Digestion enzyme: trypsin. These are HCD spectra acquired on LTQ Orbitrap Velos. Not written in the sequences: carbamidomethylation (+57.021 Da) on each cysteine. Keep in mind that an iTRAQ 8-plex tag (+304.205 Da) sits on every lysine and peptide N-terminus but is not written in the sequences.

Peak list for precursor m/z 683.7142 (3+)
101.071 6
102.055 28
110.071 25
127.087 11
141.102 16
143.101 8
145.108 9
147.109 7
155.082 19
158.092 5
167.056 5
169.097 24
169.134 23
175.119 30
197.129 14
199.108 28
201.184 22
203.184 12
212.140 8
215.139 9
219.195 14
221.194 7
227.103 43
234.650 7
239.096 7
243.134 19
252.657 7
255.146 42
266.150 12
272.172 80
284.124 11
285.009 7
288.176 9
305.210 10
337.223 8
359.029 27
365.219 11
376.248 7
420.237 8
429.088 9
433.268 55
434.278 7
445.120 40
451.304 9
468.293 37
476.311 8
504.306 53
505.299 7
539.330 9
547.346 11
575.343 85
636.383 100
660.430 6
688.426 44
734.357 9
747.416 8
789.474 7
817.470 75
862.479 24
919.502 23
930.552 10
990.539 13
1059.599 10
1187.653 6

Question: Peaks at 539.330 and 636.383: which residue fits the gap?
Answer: The match is proline (P): gap 97.053, residue mass 97.053.

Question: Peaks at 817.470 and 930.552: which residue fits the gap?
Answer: Measured gap 113.082 versus residue mass 113.084: a match to leucine or isoleucine (L/I).

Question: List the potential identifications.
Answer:
1. QAALELEAGPEPAPVPR	99%

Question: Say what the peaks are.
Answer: y(6) 636.383 | b(3) 575.343 | y(2) 272.172 | b(5) 817.470 | b(1) 433.268 | b(2) 504.306 | b(4) 688.426 | internal PE 227.103 | y(2)-17 255.146 | y(4) 468.293 | y(1) 175.119 | imm(E) 102.055 | internal PE-28 199.108 | internal PA 169.097 | y(8) 862.479 | internal PV-28 169.134 | y(9) 919.502 | internal LE 243.134 | internal GP 155.082 | internal PA-28 141.102 | internal PV 197.129 | y(10) 990.539 | internal PAP 266.150 | internal PAPV 365.219 | internal GPE 284.124 | a(3) 547.346 | internal GP-28 127.087 | b(6) 930.552 | b(7) 1059.599 | intact tag 305.210 | internal LE-28 215.139 | y(5) 539.330 | a(2) 476.311 | y(7)-18 747.416 | y(4)^2 234.650 | a(5) 789.474 | b(1)+i 434.278 | imm(Q) 101.071 | b(9) 1187.653 | a(4) 660.430 | y(1)-17 158.092

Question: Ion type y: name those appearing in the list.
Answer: y1, y2, y4, y5, y6, y8, y9 and y10.

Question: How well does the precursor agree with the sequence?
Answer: The error is -0.1 ppm relative to the theoretical m/z of 683.7142.

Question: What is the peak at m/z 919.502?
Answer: The ion y(9) accounts for m/z 919.502: the last 9 residues (GPEPAPVPR), charge 1+.

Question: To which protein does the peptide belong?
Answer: E3 ubiquitin-protein ligase RNF135 (Rnf135, Q5M929, Rattus norvegicus), residues 91 to 107; the same sequence is also encoded elsewhere (other genes: 1).